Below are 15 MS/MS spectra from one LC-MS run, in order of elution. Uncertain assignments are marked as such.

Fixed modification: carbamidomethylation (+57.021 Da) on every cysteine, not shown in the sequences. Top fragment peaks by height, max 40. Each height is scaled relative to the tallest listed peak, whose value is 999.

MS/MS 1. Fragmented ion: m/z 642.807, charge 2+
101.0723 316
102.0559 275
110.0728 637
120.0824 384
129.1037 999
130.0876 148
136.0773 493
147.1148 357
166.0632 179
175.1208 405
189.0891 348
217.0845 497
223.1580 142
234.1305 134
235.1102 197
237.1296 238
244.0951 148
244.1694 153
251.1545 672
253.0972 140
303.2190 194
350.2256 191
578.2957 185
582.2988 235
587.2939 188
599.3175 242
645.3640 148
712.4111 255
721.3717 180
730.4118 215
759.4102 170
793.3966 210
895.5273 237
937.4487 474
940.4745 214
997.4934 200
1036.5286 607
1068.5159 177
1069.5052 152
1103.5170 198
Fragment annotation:
147.1148: y1 +K
578.2957: y5
793.3966: y7 +NT
940.4745: y8 +F
997.4934: y9 +G
1068.5159: y10 +A
217.0845: b2 +SE
129.1037: y1-H2O
130.0876: y1-NH3
189.0891: a2
102.0559: E immonium
120.0824: F immonium
Peptide candidates:
- SEAGFNTACVTK [0.99]
PTMs: only the fixed ones | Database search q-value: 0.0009 | From protein: Succinate dehydrogenase [ubiquinone] flavoprotein subunit, mitochondrial (SDHA, P31040) | Protein positions: 81-92

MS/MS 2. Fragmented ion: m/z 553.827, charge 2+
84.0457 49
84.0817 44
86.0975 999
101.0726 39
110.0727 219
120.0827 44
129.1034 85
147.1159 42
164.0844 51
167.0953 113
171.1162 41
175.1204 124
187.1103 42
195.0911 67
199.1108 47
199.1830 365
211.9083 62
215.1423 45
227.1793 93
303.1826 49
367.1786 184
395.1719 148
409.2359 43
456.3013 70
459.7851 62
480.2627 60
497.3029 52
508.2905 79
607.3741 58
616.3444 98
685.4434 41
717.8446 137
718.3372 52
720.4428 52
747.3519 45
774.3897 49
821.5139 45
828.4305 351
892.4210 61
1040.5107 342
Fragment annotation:
175.1204: y1 +R
409.2359: y3 +PH
607.3741: y5 +VV
821.5139: y7 +TL
459.7851: y8++ +P
86.0975: L/I immonium
110.0727: H immonium
Peptide candidates:
- STPTLVVPHR [0.90]
PTMs: none | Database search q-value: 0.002 | From protein: Nucleoprotein TPR (TPR, P12270) | Protein positions: 2136-2145

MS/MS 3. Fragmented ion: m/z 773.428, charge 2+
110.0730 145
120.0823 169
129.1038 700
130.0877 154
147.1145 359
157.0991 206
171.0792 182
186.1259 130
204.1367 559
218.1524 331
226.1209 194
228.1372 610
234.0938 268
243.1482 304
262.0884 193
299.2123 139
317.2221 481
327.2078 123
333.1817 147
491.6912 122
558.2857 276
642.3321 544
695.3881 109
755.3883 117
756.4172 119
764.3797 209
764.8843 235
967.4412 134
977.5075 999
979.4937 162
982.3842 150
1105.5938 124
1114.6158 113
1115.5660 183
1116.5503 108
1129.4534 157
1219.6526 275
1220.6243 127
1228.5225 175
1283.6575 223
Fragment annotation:
147.1145: y1 +K
218.1524: y2 +A
333.1817: y3 +D
977.5075: y9
1105.5938: y10 +K
1219.6526: y11 +N
695.3881: y13++ +AV
157.0991: b2 +GV
228.1372: b3 +A
327.2078: b4 +V
130.0877: y1-NH3
129.1038: a2
299.2123: a4
243.1482: int NK
120.0823: F immonium
Peptide candidates:
- GVAVNKPAEFTVDAK [0.99]
PTMs: none | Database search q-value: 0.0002 | From protein: Filamin-A (FLNA, P21333) | Protein positions: 686-700

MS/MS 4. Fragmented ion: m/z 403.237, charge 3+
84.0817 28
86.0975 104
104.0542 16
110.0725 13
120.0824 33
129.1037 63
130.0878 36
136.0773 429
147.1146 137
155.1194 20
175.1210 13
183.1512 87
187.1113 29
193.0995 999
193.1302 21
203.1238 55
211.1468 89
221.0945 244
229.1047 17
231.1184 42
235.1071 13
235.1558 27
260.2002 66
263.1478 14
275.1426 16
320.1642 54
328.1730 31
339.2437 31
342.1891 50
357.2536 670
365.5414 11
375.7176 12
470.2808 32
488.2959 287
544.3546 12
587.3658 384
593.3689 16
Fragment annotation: none
Peptide candidates: unidentified

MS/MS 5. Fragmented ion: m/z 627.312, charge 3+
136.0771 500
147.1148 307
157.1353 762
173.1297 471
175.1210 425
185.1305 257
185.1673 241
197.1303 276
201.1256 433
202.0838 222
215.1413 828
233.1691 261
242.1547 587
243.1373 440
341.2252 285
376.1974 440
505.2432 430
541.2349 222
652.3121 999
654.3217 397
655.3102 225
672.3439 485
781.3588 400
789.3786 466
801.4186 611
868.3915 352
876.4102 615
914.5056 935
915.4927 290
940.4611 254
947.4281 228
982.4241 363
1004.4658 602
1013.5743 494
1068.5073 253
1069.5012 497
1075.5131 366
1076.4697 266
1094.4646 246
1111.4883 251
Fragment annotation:
175.1210: y1 +R
789.3786: y7
876.4102: y8 +S
1004.4658: y10 +GA
1075.5131: y11 +A
243.1373: b2 +EL
215.1413: a2
940.4611: prec++
202.0838: int SGG
136.0771: Y immonium
Peptide candidates:
- ELFLNSTAGASGGAYEHR [0.90]
PTMs: none | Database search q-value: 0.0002 | From protein: Heterogeneous nuclear ribonucleoprotein H (HNRNPH1, P31943) | Protein positions: 358-375

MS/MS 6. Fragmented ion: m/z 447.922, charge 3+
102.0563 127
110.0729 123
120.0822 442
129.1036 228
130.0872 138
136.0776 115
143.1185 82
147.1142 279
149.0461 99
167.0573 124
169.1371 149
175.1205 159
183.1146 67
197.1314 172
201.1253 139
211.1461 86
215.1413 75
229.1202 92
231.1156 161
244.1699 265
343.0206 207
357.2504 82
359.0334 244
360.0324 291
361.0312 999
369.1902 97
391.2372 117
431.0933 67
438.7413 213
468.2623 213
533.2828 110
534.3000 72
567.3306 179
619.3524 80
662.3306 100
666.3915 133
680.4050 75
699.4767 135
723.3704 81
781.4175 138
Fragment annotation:
175.1205: y1 +R
533.2828: y4 +TAW
662.3306: y5 +E
369.1902: b3 +RPD
468.2623: b4 +V
567.3306: b5 +V
680.4050: b6 +L
102.0563: E immonium
Peptide candidates:
- RPDVVLETAWR [0.90]
PTMs: none | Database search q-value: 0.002 | From protein: Clathrin heavy chain 1 (CLTC, Q00610) | Protein positions: 1578-1588

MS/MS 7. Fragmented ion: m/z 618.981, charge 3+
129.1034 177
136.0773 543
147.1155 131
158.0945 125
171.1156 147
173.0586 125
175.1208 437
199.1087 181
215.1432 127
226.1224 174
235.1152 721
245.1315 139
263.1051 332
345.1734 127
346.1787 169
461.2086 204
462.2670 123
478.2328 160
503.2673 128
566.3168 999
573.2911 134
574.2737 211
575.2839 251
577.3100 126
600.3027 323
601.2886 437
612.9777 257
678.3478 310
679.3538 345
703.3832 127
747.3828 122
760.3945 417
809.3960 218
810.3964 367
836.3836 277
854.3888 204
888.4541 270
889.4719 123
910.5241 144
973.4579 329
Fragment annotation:
175.1208: y1 +R
566.3168: y4 +PFF
703.3832: y5 +H
760.3945: y6 +G
888.4541: y7 +Q
573.2911: y15+++
854.3888: b8
158.0945: y1-NH3
345.1734: b3-H2O
836.3836: b8-H2O
612.9777: prec-H2O+++
Peptide candidates:
- HPQTGFADIQGHPFFR [0.90]
PTMs: none | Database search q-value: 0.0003 | From protein: Protein kinase C iota type (PRKCI, P41743) | Protein positions: 508-523

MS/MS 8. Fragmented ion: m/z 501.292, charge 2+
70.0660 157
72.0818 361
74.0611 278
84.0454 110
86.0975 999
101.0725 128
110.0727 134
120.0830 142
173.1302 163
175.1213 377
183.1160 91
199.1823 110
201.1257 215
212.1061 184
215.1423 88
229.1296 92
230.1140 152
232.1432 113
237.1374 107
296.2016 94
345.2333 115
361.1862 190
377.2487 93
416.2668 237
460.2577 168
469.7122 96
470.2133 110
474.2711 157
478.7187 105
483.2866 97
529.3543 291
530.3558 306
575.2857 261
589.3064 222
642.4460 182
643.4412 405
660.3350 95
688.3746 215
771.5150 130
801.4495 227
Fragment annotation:
175.1213: y1 +R
232.1432: y2 +G
361.1862: y3 +E
474.2711: y4 +L
688.3746: y6 +DV
801.4495: y7 +L
201.1257: b2 +TV
229.1296: y4-NH3++
183.1160: b2-H2O
296.2016: b3-H2O
74.0611: a1
173.1302: a2
72.0818: V immonium
84.0454: E-H2O immonium
86.0975: L/I immonium
Peptide candidates:
- TVLDVLEGR [0.98]
PTMs: none | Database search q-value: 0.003 | From protein: von Willebrand factor A domain-containing protein 8 (VWA8, A3KMH1) | Protein positions: 1251-1259

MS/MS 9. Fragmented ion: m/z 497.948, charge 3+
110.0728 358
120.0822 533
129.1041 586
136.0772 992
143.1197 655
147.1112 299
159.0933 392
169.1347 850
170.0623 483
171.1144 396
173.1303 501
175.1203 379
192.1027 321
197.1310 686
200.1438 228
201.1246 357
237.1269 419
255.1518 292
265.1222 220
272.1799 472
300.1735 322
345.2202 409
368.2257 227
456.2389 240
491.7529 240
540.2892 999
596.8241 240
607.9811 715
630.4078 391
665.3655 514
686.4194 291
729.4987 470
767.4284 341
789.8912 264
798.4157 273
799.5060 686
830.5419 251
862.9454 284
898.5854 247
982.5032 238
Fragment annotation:
175.1203: y1 +R
767.4284: y6
982.5032: y8 +SQ
491.7529: y8++
540.2892: y9++ +P
596.8241: y10++ +L
300.1735: b2 +WL
272.1799: a2
110.0728: H immonium
159.0933: W immonium
Peptide candidates:
- WLLPSQHNDIIR [0.85]
- something unlisted [0.15]
PTMs: none | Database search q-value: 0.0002 | From protein: Neutral alpha-glucosidase AB (GANAB, Q14697) | Protein positions: 687-698

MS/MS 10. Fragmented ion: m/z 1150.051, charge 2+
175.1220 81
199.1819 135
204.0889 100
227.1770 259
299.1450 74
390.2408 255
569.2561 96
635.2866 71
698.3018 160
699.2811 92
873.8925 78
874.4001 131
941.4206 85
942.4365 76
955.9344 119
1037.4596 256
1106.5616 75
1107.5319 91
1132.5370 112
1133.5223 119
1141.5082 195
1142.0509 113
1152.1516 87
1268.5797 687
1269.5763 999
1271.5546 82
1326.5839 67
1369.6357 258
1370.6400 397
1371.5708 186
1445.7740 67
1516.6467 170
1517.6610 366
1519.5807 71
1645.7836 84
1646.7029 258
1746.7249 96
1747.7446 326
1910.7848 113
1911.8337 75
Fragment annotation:
175.1220: y1 +R
569.2561: y4 +YAC
698.3018: y5 +E
941.4206: y7 +KD
1268.5797: y10 +PTE
1369.6357: y11 +T
873.8925: y14++ +TEF
227.1770: b2 +LL
390.2408: b3 +Y
199.1819: a2
874.4001: y14++ M+1
1269.5763: y10 M+1
1370.6400: y11 M+1
Peptide candidates:
- LLYYTEFTPTEKDEYACR [0.99]
PTMs: only the fixed ones | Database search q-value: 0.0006 | From protein: Beta-2-microglobulin (B2M, P61769) | Protein positions: 84-101

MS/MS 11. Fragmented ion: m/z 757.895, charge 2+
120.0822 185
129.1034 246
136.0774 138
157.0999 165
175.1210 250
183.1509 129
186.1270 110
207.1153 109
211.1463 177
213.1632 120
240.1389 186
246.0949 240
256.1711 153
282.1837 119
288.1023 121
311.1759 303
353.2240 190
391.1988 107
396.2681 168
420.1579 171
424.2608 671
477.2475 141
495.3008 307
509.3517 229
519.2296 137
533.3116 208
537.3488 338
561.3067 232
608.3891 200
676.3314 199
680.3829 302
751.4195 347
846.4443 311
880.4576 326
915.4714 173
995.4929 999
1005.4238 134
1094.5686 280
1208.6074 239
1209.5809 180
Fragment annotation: none
Peptide candidates: none found

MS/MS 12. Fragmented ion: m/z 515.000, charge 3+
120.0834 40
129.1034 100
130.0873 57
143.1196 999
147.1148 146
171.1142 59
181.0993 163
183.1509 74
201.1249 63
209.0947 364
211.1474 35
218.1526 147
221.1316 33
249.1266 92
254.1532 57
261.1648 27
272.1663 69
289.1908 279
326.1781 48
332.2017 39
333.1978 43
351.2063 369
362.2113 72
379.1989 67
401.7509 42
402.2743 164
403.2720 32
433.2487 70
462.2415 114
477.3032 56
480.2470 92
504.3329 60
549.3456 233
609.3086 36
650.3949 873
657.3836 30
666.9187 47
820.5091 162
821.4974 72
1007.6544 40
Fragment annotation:
147.1148: y1 +K
1007.6544: y9
504.3329: y9++
666.9187: y12++ +PLD
211.1474: b2 +LP
129.1034: y1-H2O
130.0873: y1-NH3
403.2720: b4-H2O
183.1509: a2
Peptide candidates:
- LPPLDPQAIKPILK [0.40]
- something unlisted [0.60]

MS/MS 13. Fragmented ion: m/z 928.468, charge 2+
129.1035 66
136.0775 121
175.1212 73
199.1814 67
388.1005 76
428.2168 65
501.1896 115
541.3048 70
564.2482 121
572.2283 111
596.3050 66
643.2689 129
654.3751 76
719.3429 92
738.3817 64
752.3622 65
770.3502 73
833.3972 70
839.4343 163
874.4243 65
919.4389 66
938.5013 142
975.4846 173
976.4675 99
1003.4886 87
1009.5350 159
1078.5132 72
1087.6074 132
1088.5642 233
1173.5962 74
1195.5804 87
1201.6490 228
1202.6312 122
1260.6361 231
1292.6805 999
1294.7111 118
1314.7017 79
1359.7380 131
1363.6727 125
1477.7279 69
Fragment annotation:
175.1212: y1 +R
738.3817: y6
839.4343: y7 +T
938.5013: y8 +V
1009.5350: y9 +A
1292.6805: y11 +PW
1477.7279: y13 +NA
564.2482: b6
919.4389: prec-H2O++
136.0775: Y immonium
Peptide candidates:
- SGSFNAPWAVTSLYEAR [0.90]
PTMs: none | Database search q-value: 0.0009 | From protein: Cholinesterase (BCHE, P06276) | Protein positions: 252-268

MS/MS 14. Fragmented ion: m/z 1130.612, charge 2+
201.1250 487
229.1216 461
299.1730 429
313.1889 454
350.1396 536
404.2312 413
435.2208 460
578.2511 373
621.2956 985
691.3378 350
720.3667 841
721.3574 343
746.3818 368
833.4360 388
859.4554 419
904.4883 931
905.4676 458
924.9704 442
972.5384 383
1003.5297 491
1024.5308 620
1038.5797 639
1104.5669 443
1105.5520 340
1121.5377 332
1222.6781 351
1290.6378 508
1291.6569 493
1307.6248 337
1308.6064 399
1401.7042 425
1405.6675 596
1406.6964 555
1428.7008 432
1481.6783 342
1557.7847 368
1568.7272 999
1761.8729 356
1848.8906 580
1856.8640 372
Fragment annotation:
404.2312: y3 +WAK
746.3818: y6 +NVE
859.4554: y7 +L
972.5384: y8 +I
1222.6781: y10 +HL
1557.7847: y13 +GYD
1761.8729: y15 +GF
1848.8906: y16 +S
924.9704: y16++
313.1889: b4
1401.7042: b14
201.1250: y2-NH3
Peptide candidates:
- AIAGVSGFGYDHLILNVEWAK [0.90]
PTMs: none | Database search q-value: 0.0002 | From protein: Eukaryotic translation initiation factor 3 subunit G (EIF3G, O75821) | Protein positions: 296-316

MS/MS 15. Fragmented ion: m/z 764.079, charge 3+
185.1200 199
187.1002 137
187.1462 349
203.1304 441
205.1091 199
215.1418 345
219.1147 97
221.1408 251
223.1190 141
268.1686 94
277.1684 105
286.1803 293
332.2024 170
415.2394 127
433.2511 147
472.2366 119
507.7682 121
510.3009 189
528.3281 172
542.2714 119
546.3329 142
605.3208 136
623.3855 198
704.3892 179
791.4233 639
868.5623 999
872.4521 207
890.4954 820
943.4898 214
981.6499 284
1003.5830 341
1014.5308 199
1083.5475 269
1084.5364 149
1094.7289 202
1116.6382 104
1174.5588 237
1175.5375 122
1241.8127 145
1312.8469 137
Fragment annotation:
605.3208: y5
704.3892: y6 +V
791.4233: y7 +S
890.4954: y8 +V
1003.5830: y9 +I
872.4521: b9
943.4898: b10 +A
1014.5308: b11 +A
1174.5588: b12 +C
268.1686: int ALT-H2O
286.1803: int ALT
Peptide candidates:
- IN(deam)ALTAASEAACLIVSVDETIK [0.80]
- something unlisted [0.20]

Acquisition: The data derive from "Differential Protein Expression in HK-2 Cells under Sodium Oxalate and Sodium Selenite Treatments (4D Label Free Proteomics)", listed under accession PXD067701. organism=Homo sapiens. Recorded for this sample: strain: HK-2; material: cells; treatment: sodium oxalate. The enzyme used for digestion was trypsin. Instrument: Q Exactive; fragmentation: HCD.